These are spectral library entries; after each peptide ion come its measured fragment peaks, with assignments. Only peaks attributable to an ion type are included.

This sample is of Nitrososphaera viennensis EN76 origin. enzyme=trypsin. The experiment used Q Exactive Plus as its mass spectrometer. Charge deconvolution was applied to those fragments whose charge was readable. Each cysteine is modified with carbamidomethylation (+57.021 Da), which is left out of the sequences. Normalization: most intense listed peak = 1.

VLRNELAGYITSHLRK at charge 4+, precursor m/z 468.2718
129.102 = 0.097 y1-H2O
136.076 = 0.525 Y immonium
185.165 = 0.091 a2
193.097 = 0.180 int(GY-CO)
213.160 = 0.016 b2
215.139 = 0.023 int(IT)
221.092 = 0.072 int(GY)
249.160 = 0.064 int(YI-CO)
277.154 = 0.017 int(YI)
277.181 = 0.012 y4++
292.129 = 0.136 int(AGY)
303.214 = 0.052 y2
320.699 = 0.017 y5++
334.175 = 0.017 int(GYI)
400.193 = 0.048 int(RNE)
416.297 = 0.069 y3
483.302 = 0.053 b4
513.279 = 0.130 int(LRNE)
553.359 = 0.107 y4
584.352 = 0.217 a5
612.345 = 1.000 b5
623.369 = 0.011 y5-NH3
640.388 = 0.271 y5
697.436 = 0.315 a6
708.401 = 0.012 b6-NH3
723.423 = 0.014 y6-H2O
725.428 = 0.235 b6
741.436 = 0.764 y6
854.521 = 0.354 y7
1017.579 = 0.144 y8
1074.607 = 0.345 y9
1145.642 = 0.360 y10
1771.008 = 0.041 y15
Estimated confidence: high, 99%

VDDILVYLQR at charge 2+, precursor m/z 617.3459
86.097 = 0.285 L/I immonium
175.119 = 0.131 y1
187.108 = 0.120 a2
213.160 = 0.026 int(LV)
215.103 = 0.197 b2
286.150 = 0.028 y2-NH3
330.130 = 0.858 b3
342.203 = 0.022 int(DIL)
344.145 = 0.139 int(DDI)
415.218 = 0.170 a4
416.262 = 0.053 y3
443.213 = 0.184 b4
457.228 = 0.058 int(DDIL)
556.297 = 0.024 b5
579.326 = 0.534 y4
678.392 = 0.769 y5
791.476 = 1.000 y6
904.556 = 0.047 y7
1019.586 = 0.307 y8
Estimated confidence: high, 99%

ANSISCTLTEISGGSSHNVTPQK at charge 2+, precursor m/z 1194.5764
186.087 = 0.067 b2
226.119 = 0.154 int(PQ)
255.108 = 0.261 b3-H2O
273.120 = 0.246 b3
275.172 = 0.032 y2
368.194 = 0.130 b4-H2O
372.224 = 1.000 y3
473.276 = 0.329 y4
686.386 = 0.075 y6
823.434 = 0.073 y7
910.475 = 0.056 y8
948.434 = 0.041 b9
1054.534 = 0.040 y10
1059.479 = 0.095 b10-H2O
1111.552 = 0.292 y11
1198.583 = 0.932 y12
1311.666 = 0.379 y13
1440.708 = 0.367 y14
1541.750 = 0.580 y15
1654.834 = 0.172 y16
1755.889 = 0.224 y17
1915.898 = 0.312 b19
1998.918 = 0.041 b20-H2O
1999.885 = 0.044 b20-NH3
2002.958 = 0.313 y19
Estimated confidence: high, 99%